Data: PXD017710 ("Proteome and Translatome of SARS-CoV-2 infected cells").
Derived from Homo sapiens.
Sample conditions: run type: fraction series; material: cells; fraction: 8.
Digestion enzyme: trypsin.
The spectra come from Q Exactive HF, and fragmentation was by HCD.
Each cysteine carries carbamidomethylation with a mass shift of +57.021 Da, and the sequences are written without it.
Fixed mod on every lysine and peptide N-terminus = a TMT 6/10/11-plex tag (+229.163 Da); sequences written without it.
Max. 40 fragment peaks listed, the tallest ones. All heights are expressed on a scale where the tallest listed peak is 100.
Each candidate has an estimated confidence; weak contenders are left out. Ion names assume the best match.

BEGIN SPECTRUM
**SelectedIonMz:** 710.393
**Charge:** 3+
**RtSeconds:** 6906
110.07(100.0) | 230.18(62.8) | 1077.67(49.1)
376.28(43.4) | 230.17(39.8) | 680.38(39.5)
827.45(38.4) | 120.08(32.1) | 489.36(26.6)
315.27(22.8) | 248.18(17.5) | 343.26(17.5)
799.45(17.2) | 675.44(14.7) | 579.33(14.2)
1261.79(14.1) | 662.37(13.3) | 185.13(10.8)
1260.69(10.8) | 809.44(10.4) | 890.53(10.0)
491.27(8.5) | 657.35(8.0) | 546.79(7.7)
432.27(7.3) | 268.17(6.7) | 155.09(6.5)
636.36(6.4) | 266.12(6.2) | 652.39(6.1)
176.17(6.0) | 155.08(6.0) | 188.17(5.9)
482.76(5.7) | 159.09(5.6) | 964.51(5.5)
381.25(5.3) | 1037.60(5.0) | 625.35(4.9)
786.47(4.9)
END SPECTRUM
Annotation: y1 (376.28) | y2 (489.36) | y3 (675.44) | y5 (890.53) | y6 (1037.60) | b2 (432.27) | b3 (579.33) | b4 (680.38) | b5 (827.45) | b6 (964.51) | b6^2 (482.76) | b7^2 (546.79) | y4-17 (786.47) | b4-18 (662.37) | b5-18 (809.44) | a4 (652.39) | a5 (799.45) | internal HQ (266.12) | H immonium (110.07) | F immonium (120.08) | W immonium (159.09) | whole tag (230.17)
Rank 1: TTFTFHQFSQWLK, 99%
Mods: only the fixed ones
Calculated mass: 2128.1511 Da
Intensity explained: 63%
Bonds covered: 10 of 12
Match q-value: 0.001
Protein: Lipase maturation factor 2 (LMF2, Q9BU23)
Protein positions: 350-362
Protein's organism: Homo sapiens
Measured neutral mass: 2128.157 Da